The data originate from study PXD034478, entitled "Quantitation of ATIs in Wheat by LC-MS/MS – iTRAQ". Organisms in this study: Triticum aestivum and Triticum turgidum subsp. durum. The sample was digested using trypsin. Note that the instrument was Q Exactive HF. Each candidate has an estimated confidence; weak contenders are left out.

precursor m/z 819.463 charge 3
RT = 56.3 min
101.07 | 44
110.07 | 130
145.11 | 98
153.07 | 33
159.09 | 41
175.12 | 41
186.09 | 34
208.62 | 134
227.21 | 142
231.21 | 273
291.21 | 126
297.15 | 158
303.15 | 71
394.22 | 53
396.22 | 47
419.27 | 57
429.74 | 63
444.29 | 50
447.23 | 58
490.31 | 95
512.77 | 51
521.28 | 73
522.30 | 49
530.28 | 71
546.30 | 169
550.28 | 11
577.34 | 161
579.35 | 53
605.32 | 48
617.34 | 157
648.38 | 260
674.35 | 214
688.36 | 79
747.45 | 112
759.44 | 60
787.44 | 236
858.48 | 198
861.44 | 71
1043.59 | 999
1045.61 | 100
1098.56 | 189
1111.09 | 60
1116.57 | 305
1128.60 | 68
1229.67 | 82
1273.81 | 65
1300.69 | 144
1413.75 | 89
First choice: [iTRAQ4plex]-GSTGVAGLANSGLALPAQVASAQK[iTRAQ4plex] (99%)
Modifications: an iTRAQ 4-plex tag on the N-terminus and an iTRAQ 4-plex tag on K24
Elemental formula: C100[13C]6H182N30[15N]2O34
Monoisotopic mass: 2455.3638 Da
Share of listed intensity explained: 70%
Bonds covered: 16 of 23
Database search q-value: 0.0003
Precursor neutral mass: 2455.367 Da
Peaks accounted for: 1043.59 y9, 1116.57 b12, 648.38 y5, 787.44 b8, 674.35 b7, 858.48 b9, 1098.56 b12-H2O, 546.30 b5, 577.34 y4, 297.15 int PAQ, 617.34 b6, 1300.69 b14, 291.21 y1, 747.45 y6, 145.11 whole tag, 490.31 y3, 1229.67 b13, 429.74 y7-NH3^2, 759.44 a8, 447.23 b4, 419.27 y2, 522.30 y9^2, 396.22 int PAQV, 101.07 imm Q, 186.09 int AN